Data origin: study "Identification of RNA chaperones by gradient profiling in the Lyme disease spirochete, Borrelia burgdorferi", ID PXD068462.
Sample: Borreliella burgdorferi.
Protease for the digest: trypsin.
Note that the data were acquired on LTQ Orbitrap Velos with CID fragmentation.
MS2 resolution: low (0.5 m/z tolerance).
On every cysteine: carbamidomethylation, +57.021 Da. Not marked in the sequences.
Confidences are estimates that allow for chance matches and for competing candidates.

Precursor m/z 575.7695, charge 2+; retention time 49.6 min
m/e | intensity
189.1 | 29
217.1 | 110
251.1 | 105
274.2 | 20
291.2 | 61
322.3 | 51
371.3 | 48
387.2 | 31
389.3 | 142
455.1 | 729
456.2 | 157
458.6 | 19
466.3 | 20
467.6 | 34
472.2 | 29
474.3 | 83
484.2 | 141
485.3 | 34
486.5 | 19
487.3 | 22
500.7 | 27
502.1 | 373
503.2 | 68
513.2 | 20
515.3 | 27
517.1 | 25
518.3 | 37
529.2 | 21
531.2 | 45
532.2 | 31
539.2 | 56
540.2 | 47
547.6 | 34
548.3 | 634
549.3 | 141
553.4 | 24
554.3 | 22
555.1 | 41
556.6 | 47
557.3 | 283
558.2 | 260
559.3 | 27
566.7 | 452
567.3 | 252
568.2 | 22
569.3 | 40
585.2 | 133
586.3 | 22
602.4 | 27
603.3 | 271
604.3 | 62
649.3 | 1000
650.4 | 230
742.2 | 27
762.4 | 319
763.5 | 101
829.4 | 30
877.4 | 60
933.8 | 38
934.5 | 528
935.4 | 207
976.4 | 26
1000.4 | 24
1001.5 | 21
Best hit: SEGDITPEFR
Conf.: 99%
Modified residues: none
Elemental formula: C49H75N13O19
Calculated mass: 1149.5302 Da
Error: -5.0 ppm
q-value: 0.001
Protein: DNA-directed RNA polymerase subunit beta (rpoB, Q59191)
Residues: 840-849
Organism: Borreliella burgdorferi
Observed mass: 1149.524 Da
Order not shown by the fragments: S1-E2, P7-E8
Fragment assignments: a2 = 189.1, b2 = 217.1, b3 = 274.2, y2 = 322.3, b4 = 389.3, a5 = 474.3, b5-H2O = 484.2, b5-H2O M+1 = 485.3, b5 = 502.1, b5 M+1 = 503.2, y4 = 548.3, y4 M+1 = 549.3, p-H2O++ = 566.7, b6-H2O = 585.2, b6-H2O M+1 = 586.3, b6 = 603.3, b6 M+1 = 604.3, y5 = 649.3, y5 M+1 = 650.4, y6 = 762.4, y6 M+1 = 763.5, b8 = 829.4, y7 = 877.4, y8 = 934.5, y8 M+1 = 935.4, b9 = 976.4